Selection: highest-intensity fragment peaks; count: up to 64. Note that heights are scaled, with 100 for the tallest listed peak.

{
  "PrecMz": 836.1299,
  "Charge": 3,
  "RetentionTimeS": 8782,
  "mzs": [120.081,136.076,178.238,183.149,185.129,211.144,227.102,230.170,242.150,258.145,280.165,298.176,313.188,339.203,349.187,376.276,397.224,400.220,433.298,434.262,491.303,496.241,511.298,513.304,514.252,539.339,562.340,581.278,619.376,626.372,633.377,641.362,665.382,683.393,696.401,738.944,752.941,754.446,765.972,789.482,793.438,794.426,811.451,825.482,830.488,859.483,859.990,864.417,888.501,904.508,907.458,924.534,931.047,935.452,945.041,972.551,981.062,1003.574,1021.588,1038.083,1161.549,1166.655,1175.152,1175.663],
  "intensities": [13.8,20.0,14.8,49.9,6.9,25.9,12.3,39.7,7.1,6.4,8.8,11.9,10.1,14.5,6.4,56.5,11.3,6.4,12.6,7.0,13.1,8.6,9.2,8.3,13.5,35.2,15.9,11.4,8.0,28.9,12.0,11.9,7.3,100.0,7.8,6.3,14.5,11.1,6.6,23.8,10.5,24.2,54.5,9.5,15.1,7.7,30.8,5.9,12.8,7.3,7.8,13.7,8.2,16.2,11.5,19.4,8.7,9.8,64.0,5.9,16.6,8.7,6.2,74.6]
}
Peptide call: LASGLAQLAFPLSSEPIQGSYK(tmt) (confidence 99%)
Share of listed intensity explained: 63% | Backbone bonds with an ion: 13 of 21 | Protein match: Alpha-2-macroglobulin (A2M, A0ABI7YCN6) | Residues: 172-193
Interpreted peaks:
376.276 → y1
539.339 → y2
626.372 → y3
683.393 → y4
811.451 → y5
924.534 → y6
1021.588 → y7
511.298 → y7^2+
185.129 → b2
513.304 → b6
641.362 → b7
754.446 → b8
825.482 → b9
972.551 → b10
665.382 → y4-H2O
793.438 → y5-H2O
794.426 → y5-NH3
397.224 → y5-H2O^2+
1003.574 → y7-H2O
183.149 → internal PL-CO
211.144 → internal PL
227.102 → internal EP
242.150 → internal QL
258.145 → internal SGL
280.165 → internal PLS-H2O
298.176 → internal PLS
313.188 → internal LAQ
339.203 → internal PIQ
514.252 → internal PLSSE
120.081 → imm(F)
136.076 → imm(Y)
230.170 → tag ion

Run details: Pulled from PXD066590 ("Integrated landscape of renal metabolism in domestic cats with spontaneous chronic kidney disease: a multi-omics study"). The sample originates from Felis catus. Sample conditions: material: kidney medulla. Enzymatic digestion was performed using trypsin. Recorded on Orbitrap Fusion Lumos.